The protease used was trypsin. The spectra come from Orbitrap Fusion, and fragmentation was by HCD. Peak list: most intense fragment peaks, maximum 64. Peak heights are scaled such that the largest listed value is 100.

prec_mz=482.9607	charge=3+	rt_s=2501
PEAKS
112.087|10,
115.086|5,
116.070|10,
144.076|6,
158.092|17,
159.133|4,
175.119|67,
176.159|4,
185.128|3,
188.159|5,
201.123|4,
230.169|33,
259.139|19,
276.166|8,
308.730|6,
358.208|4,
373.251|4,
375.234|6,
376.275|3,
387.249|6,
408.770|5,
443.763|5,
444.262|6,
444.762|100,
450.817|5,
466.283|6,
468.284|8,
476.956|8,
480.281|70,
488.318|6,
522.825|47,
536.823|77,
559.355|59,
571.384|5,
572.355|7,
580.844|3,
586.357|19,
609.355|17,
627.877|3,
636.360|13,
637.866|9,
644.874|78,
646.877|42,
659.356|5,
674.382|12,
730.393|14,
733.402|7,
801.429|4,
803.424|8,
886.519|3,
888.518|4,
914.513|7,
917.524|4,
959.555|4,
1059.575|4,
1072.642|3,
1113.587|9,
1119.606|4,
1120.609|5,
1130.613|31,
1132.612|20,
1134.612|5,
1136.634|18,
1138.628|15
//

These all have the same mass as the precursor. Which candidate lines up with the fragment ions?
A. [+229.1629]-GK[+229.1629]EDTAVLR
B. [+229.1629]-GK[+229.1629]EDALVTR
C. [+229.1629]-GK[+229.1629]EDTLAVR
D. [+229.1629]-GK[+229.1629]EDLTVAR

Option: B; peptide: [+229.1629]-GK[+229.1629]EDALVTR. How many b and y ions does each candidate match? 8 for A, 16 for B, 8 for C and 8 for D.

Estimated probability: 99%
Ions assigned:
- b_4++, 444.762
- b_6++, 536.823
- b_5++, 480.281
- y_1+, 175.119
- y_5+, 559.355
- intact tag, 230.169
- y_2-NH3+, 259.139
- b_7++, 586.357
- y_1-NH3+, 158.092
- y_6+, 674.382
- Imm-R-NH3, 112.087
- y_2+, 276.166
- precursor-H2O+++, 476.956
- y_7+, 803.424
- y_3+, 375.234
- b_3++, 387.249
- y_4+, 488.318
- b_5+, 959.555
- b_4+, 888.518
- y_3-NH3+, 358.208
- internal-VT, 201.123
- b_6+, 1072.642
- y_8++, 580.844
- internal-AL, 185.128
- b_8-H2O++, 627.877